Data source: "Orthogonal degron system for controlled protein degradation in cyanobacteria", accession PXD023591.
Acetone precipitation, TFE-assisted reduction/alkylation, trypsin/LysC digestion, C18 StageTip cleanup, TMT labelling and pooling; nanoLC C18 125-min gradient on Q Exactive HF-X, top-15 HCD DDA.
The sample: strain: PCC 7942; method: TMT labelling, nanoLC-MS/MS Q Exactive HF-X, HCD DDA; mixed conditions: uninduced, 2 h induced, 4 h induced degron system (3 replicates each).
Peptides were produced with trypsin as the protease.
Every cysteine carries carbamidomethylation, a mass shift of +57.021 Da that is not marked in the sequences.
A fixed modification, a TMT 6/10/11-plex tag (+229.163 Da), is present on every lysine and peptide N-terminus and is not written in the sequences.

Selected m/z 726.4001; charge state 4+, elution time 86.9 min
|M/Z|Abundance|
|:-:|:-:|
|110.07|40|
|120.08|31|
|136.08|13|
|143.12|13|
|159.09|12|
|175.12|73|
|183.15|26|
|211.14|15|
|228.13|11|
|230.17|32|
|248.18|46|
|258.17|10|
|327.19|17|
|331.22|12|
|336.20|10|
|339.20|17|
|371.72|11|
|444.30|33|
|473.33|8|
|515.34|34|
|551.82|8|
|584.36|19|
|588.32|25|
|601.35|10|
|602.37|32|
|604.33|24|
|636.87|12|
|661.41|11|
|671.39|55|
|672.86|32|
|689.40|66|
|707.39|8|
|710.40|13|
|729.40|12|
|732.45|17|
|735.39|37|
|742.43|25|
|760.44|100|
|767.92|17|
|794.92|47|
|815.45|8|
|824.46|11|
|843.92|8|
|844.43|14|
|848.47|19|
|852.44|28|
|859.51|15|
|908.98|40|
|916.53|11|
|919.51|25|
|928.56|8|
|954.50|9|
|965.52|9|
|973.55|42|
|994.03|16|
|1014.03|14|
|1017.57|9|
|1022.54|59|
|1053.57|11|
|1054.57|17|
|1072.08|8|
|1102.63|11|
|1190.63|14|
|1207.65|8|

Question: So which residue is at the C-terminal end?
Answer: Arginine (R)

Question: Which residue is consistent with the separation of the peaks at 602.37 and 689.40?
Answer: Delta = 87.03; match: serine (S) (residue mass 87.03).

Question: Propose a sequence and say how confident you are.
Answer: TLASSAVGGILDMIHHVEETAPLRR
Conf.: high

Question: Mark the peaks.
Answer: 110.07 is immonium H; 175.12 is y1+; 183.15 is PL-CO internal; 211.14 is PL internal; 228.13 is AVG internal; 230.17 is whole tag; 331.22 is b1+; 444.30 is b2+; 515.34 is b3+; 584.36 is b4-H2O+; 602.37 is b4+; 604.33 is y10++; 661.41 is a5+; 671.39 is b5-H2O+; 672.86 is y11++; 689.40 is b5+; 729.40 is y12++; 732.45 is a6+; 742.43 is b6-H2O+; 760.44 is b6+; 794.92 is y13++; 843.92 is y14-NH3++; 844.43 is y14-NH3++ isotope; 848.47 is b15++; 852.44 is y14++; 859.51 is b7+; 908.98 is y15++; 916.53 is b8+; 954.50 is y8-NH3+; 965.52 is y16++; 973.55 is b9+; 994.03 is y17++; 1014.03 is y18-NH3++; 1022.54 is y18++; 1053.57 is y9-NH3+; 1072.08 is y19++; 1190.63 is y10-NH3+; 1207.65 is y10+

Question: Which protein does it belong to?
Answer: Enoyl-[acyl-carrier-protein] reductase [NADH] (Synpcc7942_0126, Q31S11), residues 196 to 220; number of other genes with the same peptide: 1.

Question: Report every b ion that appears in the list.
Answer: b1, b2, b3, b4, b5, b6, b7, b8, b9 and b15.